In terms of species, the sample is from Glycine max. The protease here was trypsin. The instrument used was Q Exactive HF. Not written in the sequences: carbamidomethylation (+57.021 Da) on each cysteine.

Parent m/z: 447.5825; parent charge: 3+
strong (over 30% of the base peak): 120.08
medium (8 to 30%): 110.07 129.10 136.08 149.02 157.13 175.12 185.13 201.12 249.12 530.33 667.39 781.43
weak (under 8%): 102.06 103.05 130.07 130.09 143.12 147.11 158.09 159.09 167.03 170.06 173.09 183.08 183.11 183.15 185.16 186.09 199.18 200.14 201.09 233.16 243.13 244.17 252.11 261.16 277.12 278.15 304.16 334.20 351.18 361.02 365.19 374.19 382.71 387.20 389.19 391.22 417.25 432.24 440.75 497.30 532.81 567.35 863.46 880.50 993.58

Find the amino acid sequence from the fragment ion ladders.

The precursor m/z of 447.5825 at charge 3+ translates to a neutral mass of 1339.726 Da.

y series, read from the C-terminus, starting from water plus a proton (19.018):
y1 175.12: +156.10 = R
y2 304.16: +129.04 = E
y3 417.25: +113.09 = L/I
y4 530.33: +113.08 = L/I
y5 667.39: +137.06 = H
y6 781.43: +114.04 = N
y7 880.50: +99.07 = V
y8 993.58: +113.08 = L/I
Beyond the last y ion, up to the whole peptide (MH+): 347.15 = an open gap

Putting the steps together: [347.15 Da]LVNHLLER. This is not a full sequence. L stands for leucine or isoleucine, which have the same mass.

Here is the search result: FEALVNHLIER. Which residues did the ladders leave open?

Gap 347.15 -> FEA (347.148)
The whole peptide comes to 1339.725 Da, against 1339.726 measured.

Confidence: confident
Assigned peaks: 120.08 F immonium | 249.12 a2 | 175.12 y1 | 110.07 H immonium | 781.43 y6 | 157.13 internal AL-CO | 185.13 internal AL | 530.33 y4 | 667.39 y5 | 417.25 y3 | 277.12 b2 | 880.50 y7 | 102.06 E immonium | 201.09 internal EA | 334.20 y5(2+) | 391.22 y6(2+) | 304.16 y2 | 173.09 internal EA-CO | 432.24 y7-NH3(2+) | 440.75 y7(2+) | 365.19 internal NHL | 252.11 internal NH | 382.71 y6-NH3(2+) | 532.81 y9(2+) | 863.46 y7-NH3 | 183.08 internal EA-H2O | 243.13 internal IE | 158.09 y1-NH3 | 497.30 y8(2+) | 993.58 y8 | 351.18 internal VNH